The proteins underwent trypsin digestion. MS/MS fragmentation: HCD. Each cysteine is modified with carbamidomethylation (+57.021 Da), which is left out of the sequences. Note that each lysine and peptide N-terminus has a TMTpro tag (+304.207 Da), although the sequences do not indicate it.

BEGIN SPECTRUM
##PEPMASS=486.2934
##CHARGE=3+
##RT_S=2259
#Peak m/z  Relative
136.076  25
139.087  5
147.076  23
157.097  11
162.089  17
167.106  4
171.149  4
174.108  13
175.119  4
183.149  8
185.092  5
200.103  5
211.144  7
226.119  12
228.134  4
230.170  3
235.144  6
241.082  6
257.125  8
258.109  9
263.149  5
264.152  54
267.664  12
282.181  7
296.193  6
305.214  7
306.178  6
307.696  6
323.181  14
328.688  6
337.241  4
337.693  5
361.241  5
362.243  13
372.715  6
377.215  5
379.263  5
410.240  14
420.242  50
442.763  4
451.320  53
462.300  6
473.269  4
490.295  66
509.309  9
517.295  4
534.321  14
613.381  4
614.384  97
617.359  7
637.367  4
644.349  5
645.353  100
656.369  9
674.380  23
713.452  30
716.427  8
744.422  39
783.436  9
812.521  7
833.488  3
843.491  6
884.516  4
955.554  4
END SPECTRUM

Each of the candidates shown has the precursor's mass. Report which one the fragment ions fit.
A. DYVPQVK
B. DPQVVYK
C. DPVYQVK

It's B: DPQVVYK. Matching the b and y ions to the spectrum gives 2 for A, 10 for B and 3 for C.

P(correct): 99%
Matched peaks: 136.076 is immonium Y, 226.119 is PQ internal, 228.134 is QV internal, 305.214 is cleaved tag, 307.696 is y2++, 420.242 is b1, 451.320 is y1, 517.295 is b2, 614.384 is y2, 617.359 is a3, 645.353 is b3, 713.452 is y3, 716.427 is a4, 744.422 is b4, 812.521 is y4, 843.491 is b5